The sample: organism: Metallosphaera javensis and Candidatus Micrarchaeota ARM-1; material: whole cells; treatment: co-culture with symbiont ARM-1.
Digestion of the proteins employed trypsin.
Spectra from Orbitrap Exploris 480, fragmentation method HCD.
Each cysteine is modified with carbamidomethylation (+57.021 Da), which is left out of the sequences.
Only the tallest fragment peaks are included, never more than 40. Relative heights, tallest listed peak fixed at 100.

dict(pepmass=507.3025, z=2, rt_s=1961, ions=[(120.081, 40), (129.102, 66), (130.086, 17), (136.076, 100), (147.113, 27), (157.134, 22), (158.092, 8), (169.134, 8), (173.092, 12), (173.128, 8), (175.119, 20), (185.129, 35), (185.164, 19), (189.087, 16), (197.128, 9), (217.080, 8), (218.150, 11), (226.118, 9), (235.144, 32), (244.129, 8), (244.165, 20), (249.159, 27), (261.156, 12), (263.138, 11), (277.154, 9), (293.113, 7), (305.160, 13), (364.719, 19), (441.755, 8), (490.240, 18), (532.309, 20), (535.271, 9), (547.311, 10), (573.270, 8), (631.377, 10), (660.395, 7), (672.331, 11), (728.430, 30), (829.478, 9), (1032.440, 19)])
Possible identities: {"IATPVSALNK": "99%"}
PTMs: none; Formula: C45H80N12O14; Calculated monoisotopic mass: 1012.5917 Da; Bond coverage: 6 of 9; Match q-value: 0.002; Cleavage: one end was not made by the enzyme; Order not fixed by the main ion series: I1-A2, S6-L8
Assignments: {"147.113": "y1", "261.156": "y2", "532.309": "y5", "631.377": "y6", "728.430": "y7", "364.719": "y7++", "829.478": "y8", "185.129": "b2", "129.102": "y1-H2O", "130.086": "y1-NH3", "244.129": "y2-NH3", "441.755": "y9-H2O++", "157.134": "a2"}